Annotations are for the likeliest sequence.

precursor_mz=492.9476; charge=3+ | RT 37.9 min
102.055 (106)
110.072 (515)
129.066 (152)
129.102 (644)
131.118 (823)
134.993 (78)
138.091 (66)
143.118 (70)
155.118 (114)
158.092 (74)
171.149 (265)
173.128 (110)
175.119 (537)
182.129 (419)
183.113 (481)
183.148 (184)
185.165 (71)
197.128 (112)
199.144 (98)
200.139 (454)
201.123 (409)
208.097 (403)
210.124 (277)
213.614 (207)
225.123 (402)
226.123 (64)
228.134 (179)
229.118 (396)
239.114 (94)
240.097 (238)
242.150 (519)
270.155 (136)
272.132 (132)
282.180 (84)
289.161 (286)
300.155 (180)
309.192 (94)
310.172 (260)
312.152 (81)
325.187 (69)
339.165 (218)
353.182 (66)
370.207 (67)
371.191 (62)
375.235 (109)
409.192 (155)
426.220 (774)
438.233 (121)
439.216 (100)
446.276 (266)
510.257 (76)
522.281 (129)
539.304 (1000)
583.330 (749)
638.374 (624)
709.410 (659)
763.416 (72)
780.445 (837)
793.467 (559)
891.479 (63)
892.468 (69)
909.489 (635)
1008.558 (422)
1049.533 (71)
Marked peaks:
- 102.055: imm E
- 110.072: imm H
- 158.092: y1-NH3+
- 171.149: internal VV-CO
- 175.119: y1+
- 199.144: internal VV
- 200.139: internal QV-CO
- 201.123: internal VE-CO
- 213.614: y3++
- 225.123: b2-NH3+
- 228.134: internal QV
- 229.118: internal VE
- 242.150: b2+
- 270.155: y4++
- 272.132: y2-NH3+
- 289.161: y2+
- 300.155: internal VEA
- 353.182: b3-NH3+
- 370.207: b3+
- 371.191: internal VEAA
- 409.192: y3-NH3+
- 426.220: y3+
- 522.281: y4-NH3+
- 539.304: y4+
- 638.374: y5+
- 709.410: y6+
- 763.416: y7-NH3+
- 780.445: y7+
- 891.479: y8-H2O+
- 892.468: y8-NH3+
- 909.489: y8+
- 1008.558: y9+
Peptide candidates:
  LQQVVEAAVLHNR (confidence 99%)
Elemental formula: C64H109N21O19; Calculated monoisotopic mass: 1475.8209 Da; Mass error: +0.1 ppm; Explained intensity: 59%; Precursor neutral mass: 1475.821 Da

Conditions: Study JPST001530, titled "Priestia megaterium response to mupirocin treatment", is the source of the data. Species of origin: Priestia megaterium NBRC 15308 = ATCC 14581. The sample: strain: NBRC 15308 (ATCC 14581). Cleaved with trypsin. What were the spectra measured on? Q Exactive.